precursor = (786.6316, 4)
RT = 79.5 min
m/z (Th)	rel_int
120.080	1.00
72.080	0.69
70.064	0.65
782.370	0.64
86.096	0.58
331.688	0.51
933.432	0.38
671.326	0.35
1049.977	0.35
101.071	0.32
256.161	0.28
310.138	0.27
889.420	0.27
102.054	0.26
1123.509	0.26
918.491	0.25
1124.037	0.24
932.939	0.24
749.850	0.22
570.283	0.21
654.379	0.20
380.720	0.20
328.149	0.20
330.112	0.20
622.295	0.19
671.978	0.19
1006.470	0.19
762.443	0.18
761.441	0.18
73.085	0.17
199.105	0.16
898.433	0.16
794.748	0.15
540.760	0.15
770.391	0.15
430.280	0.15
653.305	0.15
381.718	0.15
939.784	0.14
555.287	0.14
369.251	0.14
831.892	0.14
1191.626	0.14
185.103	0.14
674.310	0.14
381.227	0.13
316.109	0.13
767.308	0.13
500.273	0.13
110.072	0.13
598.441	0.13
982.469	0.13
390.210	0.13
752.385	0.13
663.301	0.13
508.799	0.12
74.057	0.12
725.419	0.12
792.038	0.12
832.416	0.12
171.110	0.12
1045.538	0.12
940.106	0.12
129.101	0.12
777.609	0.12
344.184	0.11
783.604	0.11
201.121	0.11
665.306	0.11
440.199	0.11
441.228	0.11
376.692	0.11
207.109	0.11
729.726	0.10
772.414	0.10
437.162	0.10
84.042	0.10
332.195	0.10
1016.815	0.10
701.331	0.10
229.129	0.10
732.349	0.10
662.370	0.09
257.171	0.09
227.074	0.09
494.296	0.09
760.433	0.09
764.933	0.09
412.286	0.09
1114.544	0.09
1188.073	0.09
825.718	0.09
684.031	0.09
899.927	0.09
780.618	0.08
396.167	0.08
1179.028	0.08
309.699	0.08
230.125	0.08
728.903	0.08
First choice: PTELETVQFSFSDVTGHEYTDSKDVGVR
Confidence in the match: almost certain
Modified residues: none
Calculated monoisotopic mass: 3142.4731 Da
Intensity explained: 51%
Bond coverage: 15 of 27
Source protein: Uncharacterized protein (HFX_5226, I3R9Z8)
Location: 2-29
Observed mass: 3142.497 Da
Order taken from the database: P1-T2, T15-D21, S22-D24, V25-R28
Fragment annotation: 120.08 -> Imm-F, 72.08 -> Imm-V, 70.06 -> Imm-P, 782.37 -> y14^2, 86.10 -> Imm-L/I, 933.43 -> y17^2 13C, 671.33 -> b6, 1049.98 -> y19^2, 101.07 -> Imm-Q, 310.14 -> b3-H2O, 889.42 -> y16^2, 102.05 -> Imm-E, 1123.51 -> y20^2, 932.94 -> y17^2, 570.28 -> b5, 380.72 -> y7^2, 328.15 -> b3, 622.30 -> y17^3, 1006.47 -> y18^2, 199.11 -> b2, 770.39 -> b7, 430.28 -> y4, 653.31 -> b6-H2O, 831.89 -> y15^2, 110.07 -> Imm-H, 982.47 -> y26^3, 752.39 -> b7-H2O, 792.04 -> y21^3, 171.11 -> a2, 1045.54 -> b9, 344.18 -> TEL internal, 441.23 -> b4, 760.43 -> y7, 1114.54 -> b10-H2O, 1179.03 -> y21-NH3^2

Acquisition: Taxon: Haloferax mediterranei ATCC 33500. Conditions of this sample: strain: R-4 (ATCC 33500); material: membrane fraction (detergent micelles); genotype: wild type; treatment: anaerobic with 50 mM nitrate (denitrifying); time: 6 days anaerobic incubation; medium: 20% salt water with 0.5% yeast extract; extract: Triton X-100 solubilised membrane proteins; method: reversed-phase peptide LC, positive ESI QTOF, Auto MS/MS. The digestion used trypsin. Frag. method: CID.